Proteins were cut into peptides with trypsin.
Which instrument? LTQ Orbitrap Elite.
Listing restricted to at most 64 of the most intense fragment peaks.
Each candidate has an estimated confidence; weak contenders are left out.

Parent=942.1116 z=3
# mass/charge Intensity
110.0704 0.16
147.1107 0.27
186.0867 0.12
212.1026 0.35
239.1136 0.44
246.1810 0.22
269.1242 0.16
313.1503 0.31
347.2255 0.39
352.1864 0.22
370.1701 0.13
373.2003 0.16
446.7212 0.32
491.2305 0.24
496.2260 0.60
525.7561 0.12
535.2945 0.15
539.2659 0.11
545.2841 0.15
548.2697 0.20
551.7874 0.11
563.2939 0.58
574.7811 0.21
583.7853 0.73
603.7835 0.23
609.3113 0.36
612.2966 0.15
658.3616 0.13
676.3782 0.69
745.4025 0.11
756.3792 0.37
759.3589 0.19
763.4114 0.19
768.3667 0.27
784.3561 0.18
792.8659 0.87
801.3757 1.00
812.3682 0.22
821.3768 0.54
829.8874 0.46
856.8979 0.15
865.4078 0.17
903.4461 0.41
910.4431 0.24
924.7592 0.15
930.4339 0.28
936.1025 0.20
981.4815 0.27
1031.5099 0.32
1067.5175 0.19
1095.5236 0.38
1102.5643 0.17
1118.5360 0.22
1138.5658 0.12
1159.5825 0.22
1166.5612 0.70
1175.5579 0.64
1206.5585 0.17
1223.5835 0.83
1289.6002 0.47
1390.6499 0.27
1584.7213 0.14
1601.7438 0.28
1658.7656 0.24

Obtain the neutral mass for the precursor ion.
2823.313 Da = 3 × (m/z − 1.00728).

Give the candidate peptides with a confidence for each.
HTGPGILSM[Oxidation]ANAGPNTNGSQFFLC[Methylthio]TVK (99%)

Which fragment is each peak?
imm(H): 110.0704
y1+: 147.1107
int(AN): 186.0867
int(PN): 212.1026
b2+: 239.1136
y2+: 246.1810
int(GPN): 269.1242
int(PNT): 313.1503
y3+: 347.2255
int(GPNT): 370.1701
b8-H2O++: 373.2003
b9-H2O++: 446.7212
y4+: 496.2260
a6+: 535.2945
b11-H2O++: 539.2659
b6-H2O+: 545.2841
b11++: 548.2697
b6+: 563.2939
b12-H2O++: 574.7811
b12++: 583.7853
b13-NH3++: 603.7835
y5+: 609.3113
b13++: 612.2966
b7-H2O+: 658.3616
b7+: 676.3782
b8-H2O+: 745.4025
y6+: 756.3792
b16-H2O++: 759.3589
b8+: 763.4114
b16++: 768.3667
y14-NH3++: 792.8659
y14++: 801.3757
y15-NH3++: 821.3768
y15++: 829.8874
y16-NH3++: 856.8979
y16++: 865.4078
y7+: 903.4461
b9+: 910.4431
parent-H2O+++: 936.1025
b10+: 981.4815
y8+: 1031.5099
b11+: 1095.5236
b12-CH4SO+: 1102.5643
y9+: 1118.5360
a12+: 1138.5658
b13-CH4SO+: 1159.5825
b12+: 1166.5612
y10+: 1175.5579
b13-NH3+: 1206.5585
b13+: 1223.5835
y11+: 1289.6002
y12+: 1390.6499
y14-NH3+: 1584.7213
y14+: 1601.7438
y15+: 1658.7656

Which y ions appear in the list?
y1, y2, y3, y4, y5, y6, y7, y8, y9, y10, y11, y12, y14, y15 and y16.

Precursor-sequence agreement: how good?
The error is -0.4 ppm relative to the theoretical m/z of 942.1120.